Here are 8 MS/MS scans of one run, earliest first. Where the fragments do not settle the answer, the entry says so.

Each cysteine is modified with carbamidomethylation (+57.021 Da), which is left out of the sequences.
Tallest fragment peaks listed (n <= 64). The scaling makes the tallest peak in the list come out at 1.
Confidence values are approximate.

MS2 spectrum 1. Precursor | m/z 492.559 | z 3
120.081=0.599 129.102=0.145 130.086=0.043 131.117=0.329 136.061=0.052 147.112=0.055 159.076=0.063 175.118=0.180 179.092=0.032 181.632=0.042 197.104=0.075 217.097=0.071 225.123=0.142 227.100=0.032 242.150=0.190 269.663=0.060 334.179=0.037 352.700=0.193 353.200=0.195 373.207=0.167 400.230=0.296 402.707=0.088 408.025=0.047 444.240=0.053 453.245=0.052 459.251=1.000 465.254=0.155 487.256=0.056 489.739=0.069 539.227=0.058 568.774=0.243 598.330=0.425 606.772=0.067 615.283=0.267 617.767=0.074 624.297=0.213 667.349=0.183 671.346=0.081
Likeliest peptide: LQSASSHS[Phospho]PTPQR (90%)
Explained peaks:
  598.330 y5+
  400.230 y3+
  568.774 y11-H3PO4++
  242.150 b2+
  667.349 y6-H3PO4+
  175.118 y1+
  225.123 b2-NH3+
  402.707 y7-H3PO4++
  617.767 y11++
  489.739 b10-H3PO4++
  334.179 y6-H3PO4++

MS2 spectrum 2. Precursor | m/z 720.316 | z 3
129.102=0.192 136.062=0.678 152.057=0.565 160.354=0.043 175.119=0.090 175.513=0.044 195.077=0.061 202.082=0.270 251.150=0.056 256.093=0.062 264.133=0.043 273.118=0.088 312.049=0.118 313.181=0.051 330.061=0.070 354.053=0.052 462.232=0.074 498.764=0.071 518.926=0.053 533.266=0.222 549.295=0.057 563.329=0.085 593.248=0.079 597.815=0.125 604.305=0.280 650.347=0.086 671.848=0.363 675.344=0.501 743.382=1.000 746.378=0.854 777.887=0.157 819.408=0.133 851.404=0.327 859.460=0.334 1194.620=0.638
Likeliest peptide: NSASM[Oxidation]S[Phospho]PGHPTHLAAAASAER (99%)
Explained peaks:
  743.382 y15++
  746.378 y8+
  1194.620 y12+
  675.344 y7+
  859.460 y9+
  851.404 y17-H3PO4++
  604.305 y6+
  202.082 b2+
  533.266 y5+
  777.887 y16-H3PO4++
  597.815 y12++
  175.119 y1+
  273.118 b3+
  462.232 y4+
  498.764 y10++
  256.093 b3-NH3+
  251.150 int. HL

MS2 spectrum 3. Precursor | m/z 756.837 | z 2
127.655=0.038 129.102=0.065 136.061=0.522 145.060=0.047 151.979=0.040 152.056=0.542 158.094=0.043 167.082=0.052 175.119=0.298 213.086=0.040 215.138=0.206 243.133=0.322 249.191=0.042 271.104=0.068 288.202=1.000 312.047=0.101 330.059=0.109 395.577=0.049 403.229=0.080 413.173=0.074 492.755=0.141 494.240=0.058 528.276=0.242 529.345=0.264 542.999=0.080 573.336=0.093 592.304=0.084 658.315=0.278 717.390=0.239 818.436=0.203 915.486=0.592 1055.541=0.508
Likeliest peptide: SGSGAAS[Phospho]PTGSAVDIR (99%)
Explained peaks:
  288.202 y2+
  915.486 y9+
  1055.541 y11-H3PO4+
  175.119 y1+
  528.276 y11-H3PO4++
  717.390 y7+
  818.436 y8+
  492.755 y10-H3PO4++
  573.336 y5+
  592.304 y13-H3PO4++
  403.229 y3+
  413.173 b6-H2O+
  271.104 b4-H2O+
  145.060 b2+
  158.094 y1-NH3+

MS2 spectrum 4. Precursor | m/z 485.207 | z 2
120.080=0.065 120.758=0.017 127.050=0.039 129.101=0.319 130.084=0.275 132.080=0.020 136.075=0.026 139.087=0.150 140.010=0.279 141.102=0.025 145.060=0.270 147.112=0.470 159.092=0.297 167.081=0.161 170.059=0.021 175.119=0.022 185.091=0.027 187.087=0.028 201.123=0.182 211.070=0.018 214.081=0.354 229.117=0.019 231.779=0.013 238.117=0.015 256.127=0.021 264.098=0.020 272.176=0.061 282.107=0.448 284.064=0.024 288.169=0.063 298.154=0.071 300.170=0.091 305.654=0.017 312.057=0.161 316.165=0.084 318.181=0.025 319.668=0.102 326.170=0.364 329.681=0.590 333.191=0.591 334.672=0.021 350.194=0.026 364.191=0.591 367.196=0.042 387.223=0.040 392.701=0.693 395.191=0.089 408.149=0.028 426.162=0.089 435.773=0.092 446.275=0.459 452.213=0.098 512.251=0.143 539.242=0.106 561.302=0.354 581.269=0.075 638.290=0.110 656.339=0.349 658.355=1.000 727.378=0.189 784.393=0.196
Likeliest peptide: SGS[Phospho]PDLWK (99%)
Explained peaks:
  658.355 y5+
  392.701 y7-H3PO4++
  333.191 y2+
  364.191 y6-H3PO4++
  329.681 y5++
  147.112 y1+
  446.275 y3+
  326.170 int. PDL
  214.081 b3-H3PO4+
  561.302 y4+
  129.101 y1-H2O+
  159.092 imm(W)
  130.084 y1-NH3+
  145.060 b2+
  784.393 y7-H3PO4+
  727.378 y6-H3PO4+
  201.123 int. DL-CO
  312.057 b3+
  512.251 int. PDLW
  539.242 b6-H3PO4+
  300.170 int. LW
  426.162 b5-H3PO4+
  316.165 y2-NH3+
  272.176 int. LW-CO
  127.050 b2-H2O+
  284.064 a3+
  229.117 int. DL

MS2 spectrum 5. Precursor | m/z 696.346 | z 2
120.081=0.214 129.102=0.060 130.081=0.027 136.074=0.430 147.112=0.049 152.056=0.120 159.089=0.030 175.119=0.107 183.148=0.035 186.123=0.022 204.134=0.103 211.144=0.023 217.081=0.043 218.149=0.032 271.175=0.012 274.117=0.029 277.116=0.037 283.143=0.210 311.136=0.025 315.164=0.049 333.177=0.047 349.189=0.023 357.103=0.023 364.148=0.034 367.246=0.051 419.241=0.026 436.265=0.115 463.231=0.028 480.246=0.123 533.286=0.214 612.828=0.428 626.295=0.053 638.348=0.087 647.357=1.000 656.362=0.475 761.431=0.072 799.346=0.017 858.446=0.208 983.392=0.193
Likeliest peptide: PLRS[Phospho]PLDNMIR (99%)
Explained peaks:
  647.357 parent-H3PO4++
  533.286 y4+
  858.446 y7+
  436.265 b4-H3PO4+
  175.119 y1+
  761.431 b7-H3PO4+
  367.246 b3+
  183.148 a2+
  419.241 y3+
  211.144 b2+
  271.175 y2-NH3+

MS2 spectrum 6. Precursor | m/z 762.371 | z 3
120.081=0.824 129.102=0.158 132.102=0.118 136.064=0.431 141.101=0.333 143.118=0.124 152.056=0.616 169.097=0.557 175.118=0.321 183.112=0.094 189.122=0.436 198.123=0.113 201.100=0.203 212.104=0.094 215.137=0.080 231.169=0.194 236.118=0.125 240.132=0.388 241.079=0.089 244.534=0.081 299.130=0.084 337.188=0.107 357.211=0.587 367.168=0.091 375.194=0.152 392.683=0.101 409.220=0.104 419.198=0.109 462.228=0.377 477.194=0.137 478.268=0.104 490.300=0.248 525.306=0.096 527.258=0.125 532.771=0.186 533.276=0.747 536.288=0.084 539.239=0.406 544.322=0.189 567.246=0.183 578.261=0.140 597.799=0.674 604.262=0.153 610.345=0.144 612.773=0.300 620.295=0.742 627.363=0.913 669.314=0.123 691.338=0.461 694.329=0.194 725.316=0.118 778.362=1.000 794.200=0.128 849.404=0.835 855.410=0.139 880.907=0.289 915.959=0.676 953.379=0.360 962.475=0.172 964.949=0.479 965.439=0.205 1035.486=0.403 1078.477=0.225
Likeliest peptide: KS[Phospho]PTMEQAVQTASAHLPAPAAV (85%) / KSPT[Phospho]MEQAVQTASAHLPAPAAV (5%)
The peaks do not settle the modification site.
Explained peaks, taking the likeliest candidate:
  915.959 b18-H3PO4++
  357.211 y4+
  964.949 b18++
  189.122 y2+
  953.379 b8+
  880.907 b16++
  855.410 b8-H3PO4+
  477.194 b8++
  527.258 b5-H3PO4+
  198.123 b2-H3PO4+
  392.683 b7-H3PO4++
  525.306 y6+

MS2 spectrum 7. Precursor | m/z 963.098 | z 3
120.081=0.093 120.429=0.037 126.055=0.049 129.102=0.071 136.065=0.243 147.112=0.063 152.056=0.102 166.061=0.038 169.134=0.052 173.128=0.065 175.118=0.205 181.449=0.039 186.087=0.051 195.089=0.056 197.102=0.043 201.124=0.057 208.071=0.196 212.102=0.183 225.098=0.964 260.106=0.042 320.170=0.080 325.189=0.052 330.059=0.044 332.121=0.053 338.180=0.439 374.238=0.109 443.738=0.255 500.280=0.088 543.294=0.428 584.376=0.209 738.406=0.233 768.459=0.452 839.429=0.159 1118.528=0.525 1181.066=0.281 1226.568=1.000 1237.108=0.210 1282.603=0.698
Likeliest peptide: SHLSESCS[Phospho]IESDIYAEIPDETLRR (50%) / SHLSES[Phospho]CSIESDIYAEIPDETLRR (35%) / anything else (15%)
The peaks do not settle the modification site.
Explained peaks, taking the likeliest candidate:
  1226.568 y21-H3PO4++
  225.098 b2+
  1118.528 y19-H3PO4++
  338.180 b3+
  443.738 y7++
  738.406 y12++
  175.118 y1+
  839.429 y14++
  500.280 y8++
  320.170 b3-H2O+
  173.128 int. LS-CO
  201.124 int. LS
  197.102 a2+

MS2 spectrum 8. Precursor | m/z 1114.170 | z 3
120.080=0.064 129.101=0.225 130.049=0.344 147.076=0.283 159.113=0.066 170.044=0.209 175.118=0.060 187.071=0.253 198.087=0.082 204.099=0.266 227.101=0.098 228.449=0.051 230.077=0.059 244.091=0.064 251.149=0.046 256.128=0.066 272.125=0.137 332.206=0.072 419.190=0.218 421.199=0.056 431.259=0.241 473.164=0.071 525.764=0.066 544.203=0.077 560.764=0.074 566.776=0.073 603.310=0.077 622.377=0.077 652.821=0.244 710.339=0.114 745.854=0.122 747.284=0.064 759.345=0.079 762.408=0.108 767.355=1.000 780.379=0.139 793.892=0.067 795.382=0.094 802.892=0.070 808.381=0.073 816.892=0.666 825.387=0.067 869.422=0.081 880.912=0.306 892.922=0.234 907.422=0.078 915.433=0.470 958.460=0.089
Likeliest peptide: [Carbamyl]-DLFLEHAHNLADNVQSISTENTTADGDNAGQ (40%) / anything else (60%)
Explained peaks:
  767.355 b13++
  816.892 b14++
  915.433 b16-H2O++
  130.049 y1-NH3+
  880.912 b15++
  147.076 y1+
  204.099 y2+
  187.071 y2-NH3+
  652.821 b11++
  419.190 b3+
  780.379 b6-H2O+
  272.125 b2+
  710.339 b12++
  869.422 b7+
  544.203 y6-NH3+
  560.764 b9++
  808.381 b14-NH3++
  120.080 imm(F)
  747.284 y8+
  244.091 int. EN
  230.077 int. DN

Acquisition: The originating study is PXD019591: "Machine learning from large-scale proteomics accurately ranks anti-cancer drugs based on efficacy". Origin (species): Homo sapiens. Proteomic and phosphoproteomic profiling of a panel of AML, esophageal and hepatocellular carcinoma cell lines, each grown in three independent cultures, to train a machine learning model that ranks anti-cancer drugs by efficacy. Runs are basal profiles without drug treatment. The proteins had been digested by trypsin. Tandem mass spectra were obtained on Q Exactive Plus.